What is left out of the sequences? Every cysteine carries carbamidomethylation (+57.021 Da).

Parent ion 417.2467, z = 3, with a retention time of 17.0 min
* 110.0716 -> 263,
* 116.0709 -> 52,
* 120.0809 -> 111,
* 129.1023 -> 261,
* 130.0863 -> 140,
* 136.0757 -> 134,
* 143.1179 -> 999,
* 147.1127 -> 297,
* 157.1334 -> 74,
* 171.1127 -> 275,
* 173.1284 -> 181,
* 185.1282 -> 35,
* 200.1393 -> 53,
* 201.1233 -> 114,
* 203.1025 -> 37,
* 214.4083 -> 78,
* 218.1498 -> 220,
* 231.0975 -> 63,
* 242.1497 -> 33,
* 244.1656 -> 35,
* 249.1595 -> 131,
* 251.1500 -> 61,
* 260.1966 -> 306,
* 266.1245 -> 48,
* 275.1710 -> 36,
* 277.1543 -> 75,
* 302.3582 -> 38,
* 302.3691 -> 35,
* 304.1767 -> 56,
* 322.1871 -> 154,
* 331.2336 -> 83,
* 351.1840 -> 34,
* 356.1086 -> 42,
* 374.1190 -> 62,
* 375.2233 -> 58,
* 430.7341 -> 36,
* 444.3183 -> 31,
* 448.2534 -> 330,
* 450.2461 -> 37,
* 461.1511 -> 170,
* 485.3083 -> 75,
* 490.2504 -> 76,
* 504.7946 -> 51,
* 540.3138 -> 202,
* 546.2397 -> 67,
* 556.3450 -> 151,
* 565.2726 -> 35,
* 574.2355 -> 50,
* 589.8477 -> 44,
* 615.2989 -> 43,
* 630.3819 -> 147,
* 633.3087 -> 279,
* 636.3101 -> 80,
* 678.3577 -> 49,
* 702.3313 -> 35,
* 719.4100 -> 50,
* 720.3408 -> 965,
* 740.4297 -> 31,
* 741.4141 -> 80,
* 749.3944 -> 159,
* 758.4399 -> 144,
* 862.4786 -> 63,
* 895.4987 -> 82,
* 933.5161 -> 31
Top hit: AVALHQGEIIAK, probability 99%
Elemental formula: C56H96N16O16
Matched intensity: 52%
Bonds covered: 10 of 11
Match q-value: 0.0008
Order taken from the database: G7-E8
Fragment ions:
147.1127: y1
218.1498: y2
331.2336: y3
444.3183: y4
630.3819: y6
758.4399: y7
895.4987: y8
448.2534: y8++
504.7946: y9++
540.3138: y10++
589.8477: y11++
171.1127: b2
242.1497: b3
129.1023: y1-H2O
130.0863: y1-NH3
200.1393: y2-H2O
201.1233: y2-NH3
740.4297: y7-H2O
741.4141: y7-NH3
143.1179: a2
157.1334: AL-CO internal
185.1282: AL internal
251.1500: LH internal
266.1245: HQ internal
322.1871: ALH internal
450.2461: ALHQ internal
110.0716: immonium H

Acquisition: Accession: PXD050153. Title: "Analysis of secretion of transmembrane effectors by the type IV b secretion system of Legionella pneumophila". Species sampled: Legionella pneumophila. For digestion, trypsin was used. The peptide ions were fragmented by HCD; the mass spectrometer was Q Exactive.